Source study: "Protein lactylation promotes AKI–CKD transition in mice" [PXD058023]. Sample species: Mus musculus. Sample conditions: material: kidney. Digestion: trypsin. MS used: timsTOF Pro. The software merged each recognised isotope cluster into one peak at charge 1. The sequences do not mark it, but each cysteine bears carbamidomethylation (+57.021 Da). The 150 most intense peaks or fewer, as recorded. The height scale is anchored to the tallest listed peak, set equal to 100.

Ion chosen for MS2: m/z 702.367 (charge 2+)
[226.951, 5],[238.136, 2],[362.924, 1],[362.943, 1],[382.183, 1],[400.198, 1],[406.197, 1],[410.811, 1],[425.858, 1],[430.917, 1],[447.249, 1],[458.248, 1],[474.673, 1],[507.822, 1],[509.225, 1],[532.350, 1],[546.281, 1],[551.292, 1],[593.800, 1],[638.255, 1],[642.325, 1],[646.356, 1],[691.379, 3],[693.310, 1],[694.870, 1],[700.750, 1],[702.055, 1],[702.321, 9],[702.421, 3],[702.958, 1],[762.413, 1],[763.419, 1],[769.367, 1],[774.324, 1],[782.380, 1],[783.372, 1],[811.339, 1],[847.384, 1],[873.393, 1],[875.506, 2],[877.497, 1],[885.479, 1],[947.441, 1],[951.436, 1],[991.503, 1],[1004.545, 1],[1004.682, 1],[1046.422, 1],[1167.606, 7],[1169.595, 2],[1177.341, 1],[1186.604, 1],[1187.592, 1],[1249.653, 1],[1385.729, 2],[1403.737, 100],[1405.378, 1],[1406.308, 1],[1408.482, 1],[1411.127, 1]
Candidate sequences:
  HVYEIACVK[hydroxyisobutyryl]AK: 30%
  HVYEIACVKAK[hydroxyisobutyryl]: 5%
The doubt is over which residue is modified.
Observed mass: 1402.719 Da
Annotation (top candidate):
382.18	b3-H2O
400.20	b3
593.80	b9 2+
642.33	b5
691.38	y5
762.41	y6
873.39	b7
875.51	y7
1004.55	y8
1167.61	y9
1186.60	b9
1249.65	y10-NH3
1403.74	precursor